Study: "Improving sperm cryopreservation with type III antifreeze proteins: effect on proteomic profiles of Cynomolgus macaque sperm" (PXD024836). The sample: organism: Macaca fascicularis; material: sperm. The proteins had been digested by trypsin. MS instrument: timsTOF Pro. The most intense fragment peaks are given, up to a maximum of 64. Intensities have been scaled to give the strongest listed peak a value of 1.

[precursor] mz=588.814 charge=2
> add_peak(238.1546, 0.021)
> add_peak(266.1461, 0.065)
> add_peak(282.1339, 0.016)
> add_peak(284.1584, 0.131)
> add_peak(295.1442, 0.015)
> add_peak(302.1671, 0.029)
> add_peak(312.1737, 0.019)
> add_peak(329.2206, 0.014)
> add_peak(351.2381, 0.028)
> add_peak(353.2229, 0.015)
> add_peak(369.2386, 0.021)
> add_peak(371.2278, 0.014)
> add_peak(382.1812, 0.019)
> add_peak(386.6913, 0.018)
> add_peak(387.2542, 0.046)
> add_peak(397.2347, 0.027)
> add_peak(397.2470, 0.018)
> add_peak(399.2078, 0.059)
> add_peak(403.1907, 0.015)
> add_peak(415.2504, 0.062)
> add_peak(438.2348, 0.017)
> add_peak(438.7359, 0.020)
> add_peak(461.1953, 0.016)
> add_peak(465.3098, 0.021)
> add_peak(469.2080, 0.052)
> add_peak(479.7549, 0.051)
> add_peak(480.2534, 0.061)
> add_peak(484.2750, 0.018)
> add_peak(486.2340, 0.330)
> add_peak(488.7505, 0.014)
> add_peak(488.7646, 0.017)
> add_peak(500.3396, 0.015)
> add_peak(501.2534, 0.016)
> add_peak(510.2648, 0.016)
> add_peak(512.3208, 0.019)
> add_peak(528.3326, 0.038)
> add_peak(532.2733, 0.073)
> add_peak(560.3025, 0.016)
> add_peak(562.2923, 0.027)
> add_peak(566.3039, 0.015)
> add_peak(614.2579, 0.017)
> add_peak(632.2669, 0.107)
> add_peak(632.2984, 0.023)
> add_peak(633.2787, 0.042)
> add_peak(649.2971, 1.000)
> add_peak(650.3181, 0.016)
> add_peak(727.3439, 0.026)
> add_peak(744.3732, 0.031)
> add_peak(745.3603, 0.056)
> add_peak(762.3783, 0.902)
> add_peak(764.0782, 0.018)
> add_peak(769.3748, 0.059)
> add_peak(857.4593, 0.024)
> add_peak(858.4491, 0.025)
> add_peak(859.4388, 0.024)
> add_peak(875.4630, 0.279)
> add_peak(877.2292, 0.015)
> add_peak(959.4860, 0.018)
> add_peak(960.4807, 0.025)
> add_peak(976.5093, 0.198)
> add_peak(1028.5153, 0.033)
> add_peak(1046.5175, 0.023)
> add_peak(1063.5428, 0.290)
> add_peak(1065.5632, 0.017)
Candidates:
  ISTLLYSSHR, near certain, 99%
Modifications: none | Matched intensity: 83% | Cleavages seen: 8 of 9 | Precursor neutral mass: 1175.613 Da
Labelled peaks:
284.16	b3-H2O
295.14	y2-NH3
302.17	b3
312.17	y2
382.18	y3-NH3
387.25	a4
399.21	y3
415.25	b4
438.23	y7++
469.21	y4-NH3
479.75	y8-H2O++
480.25	y8-H2O++ M+1
486.23	y4
500.34	a5
528.33	b5
532.27	y9++
632.27	y5-NH3
649.30	y5
744.37	y6-H2O
745.36	y6-NH3
762.38	y6
857.46	y7-H2O
875.46	y7
959.49	y8-NH3
976.51	y8
1046.52	y9-NH3
1063.54	y9